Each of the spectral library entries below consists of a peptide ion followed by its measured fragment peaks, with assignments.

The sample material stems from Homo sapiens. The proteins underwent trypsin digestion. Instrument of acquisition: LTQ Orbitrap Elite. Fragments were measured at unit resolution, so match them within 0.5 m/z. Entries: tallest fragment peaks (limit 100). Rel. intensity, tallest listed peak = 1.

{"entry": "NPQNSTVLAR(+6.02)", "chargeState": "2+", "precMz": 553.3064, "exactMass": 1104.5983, "peaks": [[173.04,0.02],[181.15,0.03,"y1"],[183.97,0.01],[185.03,0.01],[186.28,0.01],[194.96,0.01],[201.13,0.01],[212.02,0.02],[213.12,0.01],[226.11,0.01],[227.19,0.01],[239.94,0.03],[241.95,0.02],[252.09,0.08,"y2"],[285.09,0.03],[295.26,0.02],[305.21,0.02],[306.07,0.02],[323.03,0.04,"b3-NH3"],[340.11,0.07,"b3"],[341.08,0.02],[365.17,0.17,"y3"],[370.24,0.02],[396.28,0.03],[404.16,0.05],[438.86,0.23,"y8-H2O++"],[445.02,0.05],[447.74,0.11,"y8++"],[453.65,0.17],[464.25,0.07,"y4"],[496.41,0.79,"y9++"],[504.25,0.12],[521.59,0.10],[527.73,0.20],[535.96,0.78],[541.28,0.18,"b5"],[543.74,0.36],[544.61,1.00,"prec-H2O++"],[589.22,0.04],[592.22,0.09],[593.24,0.03],[631.17,0.05],[650.37,0.03],[652.32,0.12,"y6"],[691.25,0.04],[700.09,0.04],[703.59,0.04],[706.26,0.04],[709.18,0.04],[742.15,0.04],[759.28,0.06],[764.41,0.05],[765.29,0.03],[766.40,0.24,"y7"],[767.42,0.08,"y7 isotope"],[820.36,0.02],[854.38,0.02,"b8"],[863.35,0.02],[877.37,0.02,"y8-NH3"],[878.42,0.03],[879.49,0.02],[889.34,0.02],[894.44,0.06,"y8"],[906.32,0.04],[934.35,0.01]]}
Certainty: 0.99

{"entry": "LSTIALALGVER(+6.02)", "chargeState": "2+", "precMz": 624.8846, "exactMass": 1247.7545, "peaks": [[181.23,0.01],[199.00,0.01],[200.99,0.02,"b2"],[212.00,0.01],[215.05,0.01],[226.24,0.01],[229.24,0.02],[239.10,0.02],[244.00,0.01],[249.20,0.02],[252.03,0.01],[254.08,0.01],[266.10,0.02],[284.09,0.06,"b3-H2O"],[310.05,0.06,"y2"],[337.10,0.17],[338.22,0.03],[341.27,0.03],[350.28,0.03],[378.17,0.06],[397.21,0.08,"b4-H2O"],[408.21,0.10],[409.22,0.19,"y3"],[415.25,0.08,"b4"],[436.11,0.18],[464.23,0.33],[465.09,0.11],[466.25,0.84,"y4"],[468.24,0.11,"b5-H2O"],[486.25,0.11,"b5"],[510.21,0.12],[515.73,0.46],[521.93,0.14],[527.24,0.10],[542.95,0.11],[549.04,0.17],[578.35,0.33],[579.25,0.49,"y5"],[581.22,0.25],[596.25,0.18],[599.34,0.24,"b6"],[606.80,0.67],[615.60,0.31,"prec-H2O++"],[650.43,0.47,"y6"],[652.38,0.14,"b7-H2O"],[670.39,0.17,"b7"],[698.34,0.10],[709.59,1.00],[730.35,0.06],[745.34,0.09],[747.54,0.10],[759.16,0.31],[763.47,0.37,"y7"],[765.47,0.25,"b8-H2O"],[783.45,0.35,"b8"],[823.00,0.14],[833.50,0.06],[834.49,0.38,"y8"],[840.39,0.13,"b9"],[886.76,0.03],[906.60,0.07],[909.56,0.02],[921.55,0.03,"b10-H2O"],[927.48,0.03],[939.48,0.04,"b10"],[947.64,0.05,"y9"],[959.02,0.01],[969.52,0.02],[977.90,0.01],[1004.65,0.01],[1013.43,0.01],[1019.56,0.03],[1047.55,0.01],[1048.68,0.07,"y10"],[1067.56,0.01],[1068.77,0.04,"b11"]]}
Certainty: 0.99

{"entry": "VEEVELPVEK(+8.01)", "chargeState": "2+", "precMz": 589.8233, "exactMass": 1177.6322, "peaks": [[183.14,0.02],[187.10,0.02],[199.12,0.02],[201.23,0.06,"a2"],[205.19,0.02],[211.24,0.02],[212.09,0.02],[215.24,0.03],[226.04,0.02],[229.09,0.19,"b2"],[230.13,0.07],[231.31,0.01],[247.30,0.01],[248.16,0.13],[249.09,0.02],[284.21,0.03,"y2"],[287.37,0.03],[314.19,0.04],[324.21,0.10],[340.16,0.04,"b3-H2O"],[342.24,0.10],[343.23,0.05],[358.21,0.15,"b3"],[361.27,0.06],[376.04,0.07],[425.26,0.08],[429.29,0.05,"a4"],[443.29,0.18],[444.26,0.06],[457.29,0.13,"b4"],[475.33,0.07],[480.34,0.32,"y4"],[486.38,0.09],[509.85,0.09],[511.33,0.11],[571.44,0.36],[572.31,0.25],[574.29,0.08],[575.40,0.15,"y5-H2O"],[578.21,0.17],[580.13,1.00],[581.08,0.28],[645.48,0.09],[649.94,0.06],[660.21,0.07],[672.43,0.07],[674.32,0.06],[699.37,0.17,"b6"],[722.47,0.38,"y6"],[723.40,0.07,"y6 isotope"],[737.53,0.07],[744.49,0.10],[767.42,0.06],[776.26,0.10],[785.42,0.31],[794.29,0.15],[821.52,0.25,"y7"],[822.57,0.04,"y7 isotope"],[834.60,0.06],[835.46,0.08],[865.49,0.06],[874.63,0.15],[875.68,0.09],[885.53,0.03],[886.98,0.03],[887.67,0.04],[895.60,0.02,"b8"],[940.22,0.03],[949.60,0.03],[950.56,0.48,"y8"],[951.58,0.11,"y8 isotope"],[978.65,0.02],[981.70,0.02],[1005.71,0.02],[1024.71,0.03,"b9"],[1025.53,0.02,"b9 isotope"],[1048.67,0.01],[1049.79,0.01],[1079.79,0.02]]}
Certainty: 0.99

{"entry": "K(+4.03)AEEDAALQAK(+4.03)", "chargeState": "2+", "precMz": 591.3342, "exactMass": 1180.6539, "peaks": [[178.06,0.01],[187.22,0.03,"b2-NH3"],[204.01,0.04],[207.38,0.01],[209.25,0.01],[221.06,0.02],[222.10,0.03,"y2"],[223.03,0.01],[234.12,0.03],[238.89,0.01],[242.27,0.01],[245.11,0.01],[251.25,0.13],[270.26,0.02],[315.07,0.03,"b3-H2O"],[331.57,0.02],[332.18,0.05,"y3-H2O"],[333.22,0.04],[336.33,0.04],[350.15,0.14,"y3"],[351.22,0.04,"y3 isotope"],[356.24,0.03],[411.55,0.05],[416.55,0.02],[445.15,0.04,"b4-NH3"],[463.43,0.08,"y4"],[477.97,0.04],[496.49,0.10],[497.71,0.05],[525.33,0.08,"y10++"],[534.82,0.32],[542.03,0.10],[572.79,0.21],[573.94,0.36],[576.94,0.19],[581.73,0.24],[582.94,1.00],[605.40,0.18,"y6"],[625.33,0.07],[638.72,0.04],[679.35,0.03],[686.33,0.03],[702.52,0.04],[716.69,0.03],[719.34,0.08,"b7"],[720.44,0.13,"y7"],[721.49,0.04,"y7 isotope"],[745.62,0.03],[790.56,0.02],[793.96,0.02],[796.49,0.02],[819.84,0.02],[832.35,0.30,"b8"],[833.62,0.10],[838.49,0.03],[849.54,0.12,"y8"],[850.62,0.05,"y8 isotope"],[879.63,0.03],[905.28,0.01],[906.71,0.01],[931.51,0.27],[932.46,0.10],[942.59,0.03,"b9-H2O"],[959.63,0.02],[960.54,0.06],[961.64,0.05],[978.45,0.18,"y9"],[979.66,0.06],[1031.44,0.07],[1032.41,0.03],[1048.54,0.03],[1049.56,0.32,"y10"],[1050.49,0.11,"y10 isotope"],[1059.53,0.04]]}
Certainty: 0.99